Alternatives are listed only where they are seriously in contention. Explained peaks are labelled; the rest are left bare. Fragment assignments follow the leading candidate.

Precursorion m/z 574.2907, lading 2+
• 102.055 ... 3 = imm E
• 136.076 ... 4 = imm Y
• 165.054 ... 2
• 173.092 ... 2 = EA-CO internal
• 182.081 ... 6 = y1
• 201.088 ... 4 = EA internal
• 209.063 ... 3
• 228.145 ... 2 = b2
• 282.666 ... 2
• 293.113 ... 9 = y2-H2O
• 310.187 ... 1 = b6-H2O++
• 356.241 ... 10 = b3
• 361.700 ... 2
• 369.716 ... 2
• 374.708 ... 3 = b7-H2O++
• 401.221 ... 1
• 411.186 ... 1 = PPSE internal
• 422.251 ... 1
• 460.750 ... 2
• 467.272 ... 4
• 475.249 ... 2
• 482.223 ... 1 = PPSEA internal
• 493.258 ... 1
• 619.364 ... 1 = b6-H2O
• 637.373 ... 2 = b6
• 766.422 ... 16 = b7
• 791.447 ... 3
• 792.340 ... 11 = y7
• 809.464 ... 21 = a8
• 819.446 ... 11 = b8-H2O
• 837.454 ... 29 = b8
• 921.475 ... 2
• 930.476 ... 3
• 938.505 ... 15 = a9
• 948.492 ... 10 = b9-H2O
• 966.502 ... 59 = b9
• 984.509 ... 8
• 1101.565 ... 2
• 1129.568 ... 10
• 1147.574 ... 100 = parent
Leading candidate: RAKPPSEAEY
Estimated probability: 99%
Modifications: none
Molecular formula: C50H78N14O17
Theoretical neutral mass: 1146.5669 Da
Precursor error: -0.1 ppm
Bond coverage: 6 of 9
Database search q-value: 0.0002
Protein match: Epidermal growth factor receptor kinase substrate 8-like protein 1 (EPS8L1, Q8TE68)
Protein's organism: Homo sapiens

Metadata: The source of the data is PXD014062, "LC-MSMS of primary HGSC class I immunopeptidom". Sample: Homo sapiens. Tumor homogenized in CHAPS lysis buffer; MHC class I peptides immunoprecipitated with W6/32 antibody beads, dried; nano-LC C18 56-min gradient on Q Exactive HF, data-dependent top-20 MS/MS. Experimental condition: material: ovarian tumor tissue; clinical group: high-grade serous ovarian carcinoma; extract: MHC class I immunoprecipitated peptides (W6/32). Was there a digestion step? No, the peptides were measured without protease treatment. Recorded on Q Exactive HF.